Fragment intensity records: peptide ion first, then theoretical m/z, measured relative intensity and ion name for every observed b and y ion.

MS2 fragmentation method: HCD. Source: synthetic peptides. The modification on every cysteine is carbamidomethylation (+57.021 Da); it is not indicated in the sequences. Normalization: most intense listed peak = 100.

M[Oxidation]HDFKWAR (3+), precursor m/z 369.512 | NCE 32
- 175.119:30% "y1"
- 216.621:1% "y3++"
- 246.156:36% "y2"
- 280.669:6% "y4++"
- 285.102:17% "b2"
- 354.203:8% "y5++"
- 400.129:19% "b3"
- 411.716:3% "y6++"
- 432.235:100% "y3"
- 480.246:5% "y7++"
- 547.197:1% "b4"
- 560.330:15% "y4"
- 707.399:4% "y5"
- 822.426:3% "y6"

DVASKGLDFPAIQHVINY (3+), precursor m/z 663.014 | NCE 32
- 182.081:100% "y1"
- 215.103:56% "b2"
- 286.140:27% "b3"
- 296.124:73% "y2"
- 373.172:18% "b4"
- 393.703:3% "b8++"
- 409.208:6% "y3"
- 467.237:4% "b9++"
- 501.267:16% "b5"
- 515.764:8% "b10++"
- 527.788:29% "y9++"
- 551.282:7% "b11++"
- 558.288:10% "b6"
- 601.322:2% "y10++"
- 607.824:5% "b12++"
- 645.336:16% "y5"
- 671.372:17% "b7"
- 671.854:3% "b13++"
- 740.383:70% "b14++"
- 773.394:12% "y6"
- 786.399:79% "b8"
- 789.917:52% "b15++"
- 846.459:23% "b16++"
- 851.452:4% "y15++"
- 886.478:15% "y7"
- 886.970:9% "y16++"
- 903.481:16% "b17++"
- 933.468:44% "b9"
- 957.515:14% "y8"
- 1054.568:21% "y9"
- 1101.557:17% "b11"
- 1214.642:6% "b12"
- 1342.700:11% "b13"

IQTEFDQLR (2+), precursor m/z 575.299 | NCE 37
- 175.119:30% "y1"
- 242.150:33% "b2"
- 288.203:10% "y2"
- 339.682:1% "y5++"
- 343.198:4% "b3"
- 416.262:62% "y3"
- 531.289:25% "y4"
- 678.357:42% "y5"
- 807.400:24% "y6"
- 908.447:100% "y7"
- 1036.506:7% "y8"

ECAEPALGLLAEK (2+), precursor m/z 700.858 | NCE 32
- 147.113:3% "y1"
- 276.155:4% "y2"
- 290.081:24% "b2"
- 347.193:9% "y3"
- 361.118:21% "b3"
- 456.282:17% "y9++"
- 460.277:14% "y4"
- 490.160:5% "b4"
- 573.361:4% "y5"
- 630.382:23% "y6"
- 743.466:14% "y7"
- 814.503:8% "y8"
- 911.556:100% "y9"
- 1040.599:9% "y10"
- 1111.636:16% "y11"

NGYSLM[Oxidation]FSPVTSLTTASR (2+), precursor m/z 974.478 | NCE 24
- 172.072:3% "b2"
- 175.119:7% "y1"
- 262.151:10% "y2"
- 333.188:7% "y3"
- 335.135:17% "b3"
- 422.167:9% "b4"
- 434.236:8% "y4"
- 535.283:16% "y5"
- 648.367:4% "y6"
- 682.286:7% "b6"
- 707.356:4% "y13++"
- 735.400:12% "y7"
- 829.355:8% "b7"
- 836.447:20% "y8"
- 888.945:7% "y16++"
- 916.387:13% "b8"
- 1032.568:100% "y10"
- 1112.508:4% "b10"
- 1119.600:67% "y11"
- 1266.669:57% "y12"
- 1413.704:43% "y13"
- 1526.788:14% "y14"
- 1613.820:18% "y15"

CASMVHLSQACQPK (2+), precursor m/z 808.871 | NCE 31
- 147.113:12% "y1"
- 232.075:20% "b2"
- 244.166:82% "y2"
- 319.107:44% "b3"
- 450.148:17% "b4"
- 532.255:15% "y4"
- 534.766:29% "y9++"
- 549.216:13% "b5"
- 584.301:7% "y10++"
- 603.292:14% "y5"
- 649.821:6% "y11++"
- 686.275:33% "b6"
- 693.337:28% "y12++"
- 731.350:4% "y6"
- 799.359:33% "b7"
- 818.383:70% "y7"
- 886.391:5% "b8"
- 931.467:62% "y8"
- 1014.450:7% "b9"
- 1068.526:100% "y9"
- 1085.487:18% "b10"
- 1167.594:30% "y10"
- 1245.517:13% "b11"
- 1373.576:22% "b12"
- 1385.666:14% "y12"

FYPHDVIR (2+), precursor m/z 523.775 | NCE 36
- 175.119:17% "y1"
- 288.203:3% "y2"
- 311.139:4% "b2"
- 320.182:87% "y5++"
- 368.709:49% "y6++"
- 387.271:25% "y3"
- 502.298:55% "y4"
- 639.357:40% "y5"
- 736.410:100% "y6"
- 899.473:1% "y7"

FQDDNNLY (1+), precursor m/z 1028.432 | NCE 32
- 276.134:100% "b2"
- 391.161:37% "b3"
- 506.188:35% "b4"
- 620.231:39% "b5"
- 734.274:35% "b6"
- 847.358:34% "b7"

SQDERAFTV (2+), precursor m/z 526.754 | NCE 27
- 118.086:17% "y1"
- 216.098:52% "b2"
- 219.134:55% "y2"
- 331.125:7% "b3"
- 344.156:3% "b6++"
- 366.202:2% "y3"
- 417.691:7% "b7++"
- 468.215:19% "b8++"
- 483.238:4% "y8++"
- 593.341:6% "y5"
- 616.269:6% "b5"
- 687.306:14% "b6"
- 722.383:16% "y6"
- 834.374:58% "b7"
- 837.410:100% "y7"
- 935.422:22% "b8"